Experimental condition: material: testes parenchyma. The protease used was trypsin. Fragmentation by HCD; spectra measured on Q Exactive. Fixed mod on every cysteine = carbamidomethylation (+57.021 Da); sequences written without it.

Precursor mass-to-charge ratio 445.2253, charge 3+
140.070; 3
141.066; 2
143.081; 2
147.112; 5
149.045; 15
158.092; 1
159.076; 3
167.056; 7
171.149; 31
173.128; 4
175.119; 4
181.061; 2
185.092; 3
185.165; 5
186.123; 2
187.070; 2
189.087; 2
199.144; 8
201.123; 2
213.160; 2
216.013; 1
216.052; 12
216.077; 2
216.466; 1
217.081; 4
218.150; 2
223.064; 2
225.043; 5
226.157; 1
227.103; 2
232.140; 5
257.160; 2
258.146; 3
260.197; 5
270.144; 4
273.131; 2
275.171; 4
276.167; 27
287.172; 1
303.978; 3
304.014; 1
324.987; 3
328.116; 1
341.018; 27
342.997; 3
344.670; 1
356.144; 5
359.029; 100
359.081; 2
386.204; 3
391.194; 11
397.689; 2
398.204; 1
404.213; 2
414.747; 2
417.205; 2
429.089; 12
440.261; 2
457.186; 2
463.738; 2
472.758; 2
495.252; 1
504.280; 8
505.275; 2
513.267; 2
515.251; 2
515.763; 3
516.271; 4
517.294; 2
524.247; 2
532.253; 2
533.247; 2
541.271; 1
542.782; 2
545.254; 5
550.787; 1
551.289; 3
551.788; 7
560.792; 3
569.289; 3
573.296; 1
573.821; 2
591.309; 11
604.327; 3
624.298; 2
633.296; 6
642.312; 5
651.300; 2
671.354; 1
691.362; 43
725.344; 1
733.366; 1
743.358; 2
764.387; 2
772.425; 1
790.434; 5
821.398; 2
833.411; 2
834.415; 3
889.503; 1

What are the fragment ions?
  141.066 b2-H2O
  158.092 y1-NH3
  159.076 b2
  175.119 y1
  270.144 b3-NH3
  276.167 y2
  287.172 b3
  391.194 y3
  495.252 b5-H2O
  504.280 y4
  513.267 b5
  515.251 y9-H2O²⁺
  524.247 y9²⁺
  573.296 y5-H2O
  591.309 y5
  624.298 b6-H2O
  642.312 b6
  725.344 b7-H2O
  743.358 b7
  821.398 y7

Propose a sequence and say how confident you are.
TGKPEETSLDTR (99%)

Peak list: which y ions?
y1, y2, y3, y4, y5, y7 and y9.